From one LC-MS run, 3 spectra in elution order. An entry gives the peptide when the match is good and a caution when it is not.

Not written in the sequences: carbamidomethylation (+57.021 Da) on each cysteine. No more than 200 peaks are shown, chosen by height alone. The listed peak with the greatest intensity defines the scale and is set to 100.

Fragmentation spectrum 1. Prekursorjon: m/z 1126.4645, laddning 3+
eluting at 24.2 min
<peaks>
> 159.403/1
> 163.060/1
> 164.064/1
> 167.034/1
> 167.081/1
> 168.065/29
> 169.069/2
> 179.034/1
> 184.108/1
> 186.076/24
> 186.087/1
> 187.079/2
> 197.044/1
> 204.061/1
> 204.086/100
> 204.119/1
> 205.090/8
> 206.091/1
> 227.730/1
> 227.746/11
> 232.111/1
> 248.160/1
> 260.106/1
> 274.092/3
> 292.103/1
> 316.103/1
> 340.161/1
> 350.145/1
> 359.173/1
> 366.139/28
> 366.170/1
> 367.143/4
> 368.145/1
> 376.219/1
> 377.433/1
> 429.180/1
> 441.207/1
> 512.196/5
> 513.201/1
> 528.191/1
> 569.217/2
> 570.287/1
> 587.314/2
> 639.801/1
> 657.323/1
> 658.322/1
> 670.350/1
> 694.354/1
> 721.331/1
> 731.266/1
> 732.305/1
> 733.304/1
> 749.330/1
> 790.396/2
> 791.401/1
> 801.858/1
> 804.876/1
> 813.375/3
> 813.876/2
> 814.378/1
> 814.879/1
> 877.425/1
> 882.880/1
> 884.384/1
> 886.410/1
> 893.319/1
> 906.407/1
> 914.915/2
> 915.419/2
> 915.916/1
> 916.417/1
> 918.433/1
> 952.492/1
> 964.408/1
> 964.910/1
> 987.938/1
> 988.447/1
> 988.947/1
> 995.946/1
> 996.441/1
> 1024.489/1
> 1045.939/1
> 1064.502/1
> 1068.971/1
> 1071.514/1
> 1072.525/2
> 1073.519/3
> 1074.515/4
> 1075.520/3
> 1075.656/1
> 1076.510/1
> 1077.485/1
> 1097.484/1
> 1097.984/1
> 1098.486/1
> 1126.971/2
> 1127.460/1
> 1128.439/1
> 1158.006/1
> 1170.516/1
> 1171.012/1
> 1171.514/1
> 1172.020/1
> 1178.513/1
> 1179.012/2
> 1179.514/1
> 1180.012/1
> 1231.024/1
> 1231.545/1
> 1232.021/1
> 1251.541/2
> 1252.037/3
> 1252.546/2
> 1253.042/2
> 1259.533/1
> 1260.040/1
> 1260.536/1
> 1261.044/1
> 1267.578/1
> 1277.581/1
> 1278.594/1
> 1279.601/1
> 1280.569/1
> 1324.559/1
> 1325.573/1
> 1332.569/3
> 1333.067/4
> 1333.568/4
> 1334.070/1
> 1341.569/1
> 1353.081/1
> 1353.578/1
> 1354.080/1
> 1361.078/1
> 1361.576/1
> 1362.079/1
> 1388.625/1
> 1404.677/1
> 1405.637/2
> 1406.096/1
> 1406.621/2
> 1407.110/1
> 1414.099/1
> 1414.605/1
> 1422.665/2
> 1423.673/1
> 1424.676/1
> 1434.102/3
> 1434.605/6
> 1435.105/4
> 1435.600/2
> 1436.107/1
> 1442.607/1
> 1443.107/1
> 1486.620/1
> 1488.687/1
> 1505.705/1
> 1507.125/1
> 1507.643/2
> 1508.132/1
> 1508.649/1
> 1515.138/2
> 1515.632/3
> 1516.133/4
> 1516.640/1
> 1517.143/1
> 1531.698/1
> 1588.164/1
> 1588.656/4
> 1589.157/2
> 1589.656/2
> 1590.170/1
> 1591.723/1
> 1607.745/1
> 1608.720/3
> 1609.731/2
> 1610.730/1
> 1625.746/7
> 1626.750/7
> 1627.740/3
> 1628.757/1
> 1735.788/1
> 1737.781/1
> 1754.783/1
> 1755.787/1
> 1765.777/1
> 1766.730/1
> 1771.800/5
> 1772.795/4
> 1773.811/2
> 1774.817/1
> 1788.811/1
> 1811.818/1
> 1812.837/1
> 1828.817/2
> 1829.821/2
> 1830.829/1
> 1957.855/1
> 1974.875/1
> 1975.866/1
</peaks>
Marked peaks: no assignments
Ranked matches: not identified

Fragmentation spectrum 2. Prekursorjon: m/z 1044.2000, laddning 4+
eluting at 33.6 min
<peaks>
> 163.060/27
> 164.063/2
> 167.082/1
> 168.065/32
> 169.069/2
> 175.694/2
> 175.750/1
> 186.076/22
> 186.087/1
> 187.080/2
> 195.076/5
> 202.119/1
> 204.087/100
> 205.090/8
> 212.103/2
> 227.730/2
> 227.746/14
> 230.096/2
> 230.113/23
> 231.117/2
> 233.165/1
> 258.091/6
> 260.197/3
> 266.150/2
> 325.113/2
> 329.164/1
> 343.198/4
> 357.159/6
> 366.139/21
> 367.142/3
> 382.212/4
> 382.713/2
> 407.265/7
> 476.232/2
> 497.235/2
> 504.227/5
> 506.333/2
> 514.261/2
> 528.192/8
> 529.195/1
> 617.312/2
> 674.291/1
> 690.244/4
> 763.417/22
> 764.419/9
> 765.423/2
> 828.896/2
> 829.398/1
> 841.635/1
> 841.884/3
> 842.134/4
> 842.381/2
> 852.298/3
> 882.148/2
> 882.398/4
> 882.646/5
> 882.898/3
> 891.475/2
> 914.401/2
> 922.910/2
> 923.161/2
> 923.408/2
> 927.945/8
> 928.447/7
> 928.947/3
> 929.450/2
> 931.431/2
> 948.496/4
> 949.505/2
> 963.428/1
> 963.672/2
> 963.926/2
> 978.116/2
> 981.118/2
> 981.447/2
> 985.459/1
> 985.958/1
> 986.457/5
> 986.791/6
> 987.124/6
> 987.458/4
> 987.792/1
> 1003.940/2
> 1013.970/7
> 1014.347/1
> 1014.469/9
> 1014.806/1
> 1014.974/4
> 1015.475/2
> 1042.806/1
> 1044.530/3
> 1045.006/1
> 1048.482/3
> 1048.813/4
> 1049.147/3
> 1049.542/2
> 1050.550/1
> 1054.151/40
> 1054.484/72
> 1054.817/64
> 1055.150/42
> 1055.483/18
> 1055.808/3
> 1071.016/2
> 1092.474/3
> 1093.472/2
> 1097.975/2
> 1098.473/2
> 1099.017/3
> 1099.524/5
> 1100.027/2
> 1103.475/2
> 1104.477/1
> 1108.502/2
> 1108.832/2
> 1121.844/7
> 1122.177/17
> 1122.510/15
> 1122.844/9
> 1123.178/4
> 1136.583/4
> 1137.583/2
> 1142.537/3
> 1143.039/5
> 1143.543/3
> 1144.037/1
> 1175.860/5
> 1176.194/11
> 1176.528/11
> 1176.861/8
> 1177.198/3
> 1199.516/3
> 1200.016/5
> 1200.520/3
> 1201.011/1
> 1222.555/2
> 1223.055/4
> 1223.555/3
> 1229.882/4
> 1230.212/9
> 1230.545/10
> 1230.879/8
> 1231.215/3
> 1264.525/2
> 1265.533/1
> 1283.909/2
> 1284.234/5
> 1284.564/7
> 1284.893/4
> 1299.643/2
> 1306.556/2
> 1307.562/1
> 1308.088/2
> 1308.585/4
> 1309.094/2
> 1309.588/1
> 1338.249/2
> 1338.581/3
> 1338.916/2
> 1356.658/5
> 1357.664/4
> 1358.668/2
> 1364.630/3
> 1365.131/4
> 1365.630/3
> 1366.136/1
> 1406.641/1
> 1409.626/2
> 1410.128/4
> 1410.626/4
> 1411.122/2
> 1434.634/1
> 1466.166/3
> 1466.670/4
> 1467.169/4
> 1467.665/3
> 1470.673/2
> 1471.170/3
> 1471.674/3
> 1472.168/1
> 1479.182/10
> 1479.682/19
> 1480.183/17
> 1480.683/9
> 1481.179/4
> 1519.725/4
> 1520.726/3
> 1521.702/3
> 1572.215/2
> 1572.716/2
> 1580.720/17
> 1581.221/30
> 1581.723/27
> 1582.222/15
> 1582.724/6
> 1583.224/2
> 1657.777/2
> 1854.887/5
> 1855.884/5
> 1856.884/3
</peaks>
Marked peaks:
  260.197 y2 +IK
  407.265 y3 +F
  506.333 y4 +V
  763.417 y6 +PC
  382.212 y6(2+)
  891.475 y7 +Q
  948.496 y8 +G
  1049.542 y9 +T
  1136.583 y10 +S
  1299.643 y11 +Y
  1356.658 y12 +G
  1519.725 y13 +Y
  828.896 y14(2+) +H
  1854.887 y16 +PT
  927.945 y16(2+)
  985.459 y17(2+) +D
  1013.970 y18(2+) +G
  1099.017 y20(2+) +GI
  1142.537 y21(2+) +S
  1222.555 y22(2+) +C
  1308.088 y24(2+) +GN
  1364.630 y25(2+) +L
  230.113 b2 +TQ
  343.198 b3 +L
  514.261 b5 +GN
  674.291 b6 +C
  931.431 b9 +SGI
  1103.475 b11 +GD
  1097.975 b21(2+)
  212.103 b2-18
  497.235 b5-17
  914.401 b9-17
  168.065 HexNAc-2H2O oxonium
  186.076 HexNAc-H2O oxonium
  204.087 HexNAc oxonium
  366.139 HexHexNAc oxonium
  528.192 Hex2HexNAc oxonium
  841.635 Y2(4+)
  882.148 Y3(4+)
  986.457 Y0(3+)
  1054.151 Y1(3+)
  1121.844 Y2(3+)
  1175.860 Y3(3+)
  1229.882 Y4(3+)
  1479.182 Y0(2+)
  1580.720 Y1(2+)
  186.087 internal-GQ
  230.096 internal-PC-28
  258.091 internal-PC
  357.159 internal-PCV
  504.227 internal-PCVF
  617.312 internal-PCVFI
  169.069 HexNAc-2H2O oxonium isotope
  187.080 HexNAc-H2O oxonium isotope
  205.090 HexNAc oxonium isotope
  231.117 b2 isotope
  367.142 HexHexNAc oxonium isotope
  382.713 y6(2+) isotope
  529.195 Hex2HexNAc oxonium isotope
  764.419 y6 isotope
  765.423 y6 2nd isotope
  829.398 y14(2+) isotope
  841.884 Y2(4+) isotope
  842.134 Y2(4+) 2nd isotope
  842.381 Y2(4+) 3rd isotope
  882.398 Y3(4+) isotope
  882.646 Y3(4+) 2nd isotope
  882.898 Y3(4+) 3rd isotope
  928.447 y16(2+) isotope
  928.947 y16(2+) 2nd isotope
  929.450 y16(2+) 3rd isotope
  949.505 y8 isotope
  985.958 y17(2+) isotope
  986.791 Y0(3+) isotope
  987.124 Y0(3+) 2nd isotope
  987.458 Y0(3+) 3rd isotope
  1014.469 y18(2+) isotope
  1014.974 y18(2+) 2nd isotope
  1015.475 y18(2+) 3rd isotope
  1050.550 y9 isotope
  1054.484 Y1(3+) isotope
  1054.817 Y1(3+) 2nd isotope
  1055.150 Y1(3+) 3rd isotope
  1098.473 b21(2+) isotope
  1099.524 y20(2+) isotope
  1100.027 y20(2+) 2nd isotope
  1104.477 b11 isotope
  1122.177 Y2(3+) isotope
  1122.510 Y2(3+) 2nd isotope
  1122.844 Y2(3+) 3rd isotope
  1137.583 y10 isotope
  1143.039 y21(2+) isotope
  1143.543 y21(2+) 2nd isotope
  1144.037 y21(2+) 3rd isotope
  1176.194 Y3(3+) isotope
  1176.528 Y3(3+) 2nd isotope
  1176.861 Y3(3+) 3rd isotope
  1223.055 y22(2+) isotope
  1223.555 y22(2+) 2nd isotope
  1230.212 Y4(3+) isotope
  1230.545 Y4(3+) 2nd isotope
  1230.879 Y4(3+) 3rd isotope
  1308.585 y24(2+) isotope
  1309.094 y24(2+) 2nd isotope
  1309.588 y24(2+) 3rd isotope
  1357.664 y12 isotope
  1358.668 y12 2nd isotope
  1365.131 y25(2+) isotope
  1365.630 y25(2+) 2nd isotope
  1366.136 y25(2+) 3rd isotope
  1479.682 Y0(2+) isotope
  1480.183 Y0(2+) 2nd isotope
  1480.683 Y0(2+) 3rd isotope
  1520.726 y13 isotope
  1581.221 Y1(2+) isotope
  1581.723 Y1(2+) 2nd isotope
  1582.222 Y1(2+) 3rd isotope
  1855.884 y16 isotope
  1856.884 y16 2nd isotope
Ranked matches: {"TQLGN[Glycan:HexNAc2Hex5]CSGIGDPTHYGYSTGQPCVFIK": "90%"}
Modified residues: an N-glycan of composition HexNAc2Hex5 on N5
Monoisotopic mass: 4172.7712 Da
Precursor error: -0.1 ppm
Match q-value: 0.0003
Residues whose order the peaks leave open: T1-Q2, G4-N5, G8-I9, P12-T13, P22-C23, I26-K27

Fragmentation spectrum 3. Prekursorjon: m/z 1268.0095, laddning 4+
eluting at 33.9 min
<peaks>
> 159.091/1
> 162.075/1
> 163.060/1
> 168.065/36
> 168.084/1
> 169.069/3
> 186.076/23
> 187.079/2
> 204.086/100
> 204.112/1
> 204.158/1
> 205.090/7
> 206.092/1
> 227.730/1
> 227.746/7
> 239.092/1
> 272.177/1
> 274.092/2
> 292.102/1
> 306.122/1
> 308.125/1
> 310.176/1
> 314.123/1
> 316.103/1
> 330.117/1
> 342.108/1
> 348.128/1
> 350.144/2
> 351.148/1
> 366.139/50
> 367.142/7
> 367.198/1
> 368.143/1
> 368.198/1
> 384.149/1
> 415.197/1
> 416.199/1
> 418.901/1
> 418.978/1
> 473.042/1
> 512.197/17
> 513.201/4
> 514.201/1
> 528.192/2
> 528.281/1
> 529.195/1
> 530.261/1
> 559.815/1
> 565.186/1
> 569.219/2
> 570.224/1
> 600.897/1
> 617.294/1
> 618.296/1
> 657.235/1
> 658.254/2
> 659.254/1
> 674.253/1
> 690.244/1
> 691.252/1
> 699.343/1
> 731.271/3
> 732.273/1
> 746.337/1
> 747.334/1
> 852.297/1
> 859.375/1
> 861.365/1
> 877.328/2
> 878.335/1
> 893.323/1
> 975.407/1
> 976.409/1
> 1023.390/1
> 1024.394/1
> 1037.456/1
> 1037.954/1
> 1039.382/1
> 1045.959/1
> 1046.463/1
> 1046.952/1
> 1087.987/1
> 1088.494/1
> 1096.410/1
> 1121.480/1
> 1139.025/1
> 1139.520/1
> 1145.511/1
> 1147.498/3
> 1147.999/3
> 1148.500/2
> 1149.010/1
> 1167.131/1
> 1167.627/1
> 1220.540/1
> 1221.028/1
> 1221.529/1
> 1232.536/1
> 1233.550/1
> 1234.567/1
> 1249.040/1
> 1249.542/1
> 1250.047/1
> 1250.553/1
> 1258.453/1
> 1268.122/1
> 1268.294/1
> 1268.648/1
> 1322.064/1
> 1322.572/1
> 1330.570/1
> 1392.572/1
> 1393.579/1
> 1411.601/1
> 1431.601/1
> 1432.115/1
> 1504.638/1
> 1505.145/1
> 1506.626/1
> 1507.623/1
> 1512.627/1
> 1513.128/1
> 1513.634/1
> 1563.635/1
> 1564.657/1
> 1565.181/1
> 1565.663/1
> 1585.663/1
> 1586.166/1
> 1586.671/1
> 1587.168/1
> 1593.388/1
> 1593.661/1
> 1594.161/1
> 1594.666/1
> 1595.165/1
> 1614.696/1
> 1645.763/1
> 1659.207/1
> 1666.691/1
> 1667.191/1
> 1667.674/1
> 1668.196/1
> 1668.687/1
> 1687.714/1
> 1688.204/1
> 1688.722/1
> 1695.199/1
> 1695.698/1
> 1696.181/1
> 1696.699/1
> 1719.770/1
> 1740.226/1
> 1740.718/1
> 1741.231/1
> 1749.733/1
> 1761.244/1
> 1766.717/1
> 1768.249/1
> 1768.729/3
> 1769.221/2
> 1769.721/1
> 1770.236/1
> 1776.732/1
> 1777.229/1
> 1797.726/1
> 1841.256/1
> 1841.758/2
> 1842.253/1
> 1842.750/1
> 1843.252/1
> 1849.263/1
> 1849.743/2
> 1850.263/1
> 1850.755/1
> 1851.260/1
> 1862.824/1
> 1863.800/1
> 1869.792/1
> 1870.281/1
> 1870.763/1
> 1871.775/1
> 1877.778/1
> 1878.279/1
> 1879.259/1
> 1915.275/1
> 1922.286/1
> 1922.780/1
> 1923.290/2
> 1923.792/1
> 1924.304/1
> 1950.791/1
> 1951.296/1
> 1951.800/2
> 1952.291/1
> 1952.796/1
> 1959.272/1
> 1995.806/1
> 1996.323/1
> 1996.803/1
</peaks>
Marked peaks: no assignments
Ranked matches: unknown

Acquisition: The peptides come from proteins digested with trypsin. Fragmented using HCD.